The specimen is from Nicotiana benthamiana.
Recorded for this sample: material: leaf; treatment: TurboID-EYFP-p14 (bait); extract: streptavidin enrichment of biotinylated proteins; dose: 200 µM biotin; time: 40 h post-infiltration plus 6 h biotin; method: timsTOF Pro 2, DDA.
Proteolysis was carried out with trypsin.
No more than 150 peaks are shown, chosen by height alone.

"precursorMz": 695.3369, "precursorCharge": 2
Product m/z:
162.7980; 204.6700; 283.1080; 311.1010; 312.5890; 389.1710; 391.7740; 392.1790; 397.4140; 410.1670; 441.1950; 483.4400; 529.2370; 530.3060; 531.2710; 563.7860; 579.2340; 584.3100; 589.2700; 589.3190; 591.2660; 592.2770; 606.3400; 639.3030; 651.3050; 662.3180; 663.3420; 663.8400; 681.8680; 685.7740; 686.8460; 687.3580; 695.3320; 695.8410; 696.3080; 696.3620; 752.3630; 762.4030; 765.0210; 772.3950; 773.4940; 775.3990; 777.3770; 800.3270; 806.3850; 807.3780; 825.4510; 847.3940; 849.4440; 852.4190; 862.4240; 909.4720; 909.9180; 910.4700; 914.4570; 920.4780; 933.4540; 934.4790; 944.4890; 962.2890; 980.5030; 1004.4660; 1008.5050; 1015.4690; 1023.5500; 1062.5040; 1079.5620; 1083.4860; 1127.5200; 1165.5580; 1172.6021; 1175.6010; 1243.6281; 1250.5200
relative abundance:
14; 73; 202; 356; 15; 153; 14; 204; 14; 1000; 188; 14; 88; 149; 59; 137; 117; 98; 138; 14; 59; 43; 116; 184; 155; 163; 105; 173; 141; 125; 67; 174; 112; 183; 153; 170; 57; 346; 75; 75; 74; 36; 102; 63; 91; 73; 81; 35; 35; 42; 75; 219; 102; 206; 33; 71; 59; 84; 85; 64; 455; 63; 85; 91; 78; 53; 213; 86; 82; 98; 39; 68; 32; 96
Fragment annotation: 762.4030 = y(7), 909.4720 = y(8), 980.5030 = y(9), 1079.5620 = y(10), 311.1010 = b(2), 410.1670 = b(3), 283.1080 = a(2), 695.3320 = p++, 910.4700 = y(8) 13C
Suggested sequence: M[+15.9949]YVAFTGQSIEK, 0.90
PTMs: oxidation on M1; Monoisotopic mass: 1388.6646 Da; Error: -3.9 ppm; Share of listed intensity explained: 35%; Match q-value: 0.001; Order not shown by the fragments: M1-Y2, T6-K12